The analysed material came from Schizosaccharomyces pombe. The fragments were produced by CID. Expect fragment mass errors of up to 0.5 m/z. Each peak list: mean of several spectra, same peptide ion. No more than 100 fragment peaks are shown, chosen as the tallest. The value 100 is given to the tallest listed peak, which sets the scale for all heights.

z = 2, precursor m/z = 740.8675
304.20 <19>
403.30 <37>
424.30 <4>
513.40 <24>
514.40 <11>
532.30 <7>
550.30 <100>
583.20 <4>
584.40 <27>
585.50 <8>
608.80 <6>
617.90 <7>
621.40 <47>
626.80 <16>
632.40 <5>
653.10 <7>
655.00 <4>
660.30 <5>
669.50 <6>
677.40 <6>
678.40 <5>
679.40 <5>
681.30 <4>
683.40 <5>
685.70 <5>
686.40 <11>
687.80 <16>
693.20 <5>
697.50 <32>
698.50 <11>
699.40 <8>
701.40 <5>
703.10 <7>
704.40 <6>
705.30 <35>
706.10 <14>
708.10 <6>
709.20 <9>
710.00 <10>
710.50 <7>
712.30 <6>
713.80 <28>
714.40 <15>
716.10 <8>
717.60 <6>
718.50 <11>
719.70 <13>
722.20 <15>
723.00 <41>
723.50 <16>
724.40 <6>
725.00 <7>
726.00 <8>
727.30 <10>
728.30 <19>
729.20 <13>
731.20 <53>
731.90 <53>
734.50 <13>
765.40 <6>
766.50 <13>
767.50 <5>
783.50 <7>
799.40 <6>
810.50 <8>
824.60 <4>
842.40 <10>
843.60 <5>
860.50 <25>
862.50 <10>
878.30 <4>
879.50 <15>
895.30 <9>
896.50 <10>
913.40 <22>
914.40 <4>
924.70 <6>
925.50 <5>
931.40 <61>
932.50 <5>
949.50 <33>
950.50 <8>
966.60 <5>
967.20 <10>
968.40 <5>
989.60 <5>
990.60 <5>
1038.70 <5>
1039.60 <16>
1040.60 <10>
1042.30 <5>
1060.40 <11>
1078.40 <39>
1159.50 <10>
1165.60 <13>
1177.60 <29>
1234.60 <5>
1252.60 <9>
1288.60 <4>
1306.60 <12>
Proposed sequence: DLSSESQLAFVER - high, 99%
Modified residues: none
Calculated monoisotopic mass: 1479.7205 Da
Explained intensity: 42%
Bond coverage: 11 of 12
Source protein: Glycylpeptide N-tetradecanoyltransferase (nmt1, O43010)
Residues: 375-387
Residues whose order the peaks leave open: S4-E5
Annotation:
- y4, 550.30
- b9, 931.40
- precursor-H2O²⁺, 731.90
- y5, 621.40
- y9 or b10, 1078.40
- y3, 403.30
- y8, 949.50
- b11, 1177.60
- b8, 860.50
- b9-H2O, 913.40
- y2, 304.20
- y11²⁺, 626.80
- y10, 1165.60
- y6, 734.50
- b12, 1306.60
- b11-H2O, 1159.50
- y7, 862.50
- b8-H2O, 842.40
- y11, 1252.60
- y8 13C, 950.50
- y12²⁺, 683.40
- y11-H2O, 1234.60
- b8-H2O 13C, 843.60
- b12-H2O, 1288.60